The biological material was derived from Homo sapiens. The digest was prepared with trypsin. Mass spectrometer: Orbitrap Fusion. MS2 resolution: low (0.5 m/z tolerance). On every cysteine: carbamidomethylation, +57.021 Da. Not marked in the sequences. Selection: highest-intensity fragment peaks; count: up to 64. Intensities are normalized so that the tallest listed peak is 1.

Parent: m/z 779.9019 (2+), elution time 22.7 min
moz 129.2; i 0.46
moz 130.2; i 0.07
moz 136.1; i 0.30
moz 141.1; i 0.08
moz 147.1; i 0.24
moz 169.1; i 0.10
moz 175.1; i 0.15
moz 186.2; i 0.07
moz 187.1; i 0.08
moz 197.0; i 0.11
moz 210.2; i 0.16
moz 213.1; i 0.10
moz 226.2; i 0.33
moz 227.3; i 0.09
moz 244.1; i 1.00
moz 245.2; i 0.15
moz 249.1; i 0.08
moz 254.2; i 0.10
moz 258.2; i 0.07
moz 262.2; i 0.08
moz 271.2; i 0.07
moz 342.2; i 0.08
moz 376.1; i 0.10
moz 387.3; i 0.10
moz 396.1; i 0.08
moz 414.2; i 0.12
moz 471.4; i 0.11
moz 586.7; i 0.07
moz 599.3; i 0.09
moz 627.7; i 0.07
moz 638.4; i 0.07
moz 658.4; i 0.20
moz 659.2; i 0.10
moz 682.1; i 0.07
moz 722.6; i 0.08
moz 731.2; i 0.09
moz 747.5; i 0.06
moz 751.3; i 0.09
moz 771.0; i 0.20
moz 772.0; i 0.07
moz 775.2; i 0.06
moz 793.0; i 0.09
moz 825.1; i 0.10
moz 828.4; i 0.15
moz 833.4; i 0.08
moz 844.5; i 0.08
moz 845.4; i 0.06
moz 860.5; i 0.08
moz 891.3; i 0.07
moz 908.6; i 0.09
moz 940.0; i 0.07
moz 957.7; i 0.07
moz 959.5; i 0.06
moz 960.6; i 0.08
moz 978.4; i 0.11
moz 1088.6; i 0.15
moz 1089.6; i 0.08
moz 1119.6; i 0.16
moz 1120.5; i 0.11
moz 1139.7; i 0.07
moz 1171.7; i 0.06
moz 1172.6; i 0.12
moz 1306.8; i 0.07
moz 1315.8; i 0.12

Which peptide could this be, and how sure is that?
AGGREPYPGSAEVIR, confident

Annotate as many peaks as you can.
b2 (129.2), imm Y (136.1), b3-NH3 (169.1), y1 (175.1), b3 (186.2), y2-NH3 (271.2), b4 (342.2), y3 (387.3), b5 (471.4), p-H2O^2+ (771.0), b8 or y8 (828.4), y10 (1088.6), y10 M+1 (1089.6), b12 (1172.6)

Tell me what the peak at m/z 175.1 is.
m/z 175.1 is assigned as y1, that is, the last residue (R), charge 1+.

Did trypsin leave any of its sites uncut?
1: after R4.